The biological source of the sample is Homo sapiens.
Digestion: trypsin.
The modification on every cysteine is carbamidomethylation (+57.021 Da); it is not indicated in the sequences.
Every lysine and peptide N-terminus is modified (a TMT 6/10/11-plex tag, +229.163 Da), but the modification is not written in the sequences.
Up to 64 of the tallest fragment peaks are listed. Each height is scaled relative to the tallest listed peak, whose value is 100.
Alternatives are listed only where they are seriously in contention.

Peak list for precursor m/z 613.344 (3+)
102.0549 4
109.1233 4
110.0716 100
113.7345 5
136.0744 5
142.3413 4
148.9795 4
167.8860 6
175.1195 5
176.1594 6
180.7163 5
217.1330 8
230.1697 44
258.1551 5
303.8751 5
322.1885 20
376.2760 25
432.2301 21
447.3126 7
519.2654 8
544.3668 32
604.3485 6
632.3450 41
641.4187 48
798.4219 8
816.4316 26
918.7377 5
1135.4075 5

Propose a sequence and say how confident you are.
SDSLPSHPFPPAK
Assignment confidence: very strong, 99%

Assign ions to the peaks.
110.0716: Imm-H, 230.1697: cleaved tag, 376.2760: y1, 432.2301: b2, 447.3126: y2, 519.2654: b3, 544.3668: y3, 604.3485: a4, 632.3450: b4, 641.4187: y4, 798.4219: b6-H2O, 816.4316: b6

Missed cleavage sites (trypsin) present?
The peptide contains none.

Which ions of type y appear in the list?
y1, y2, y3 and y4.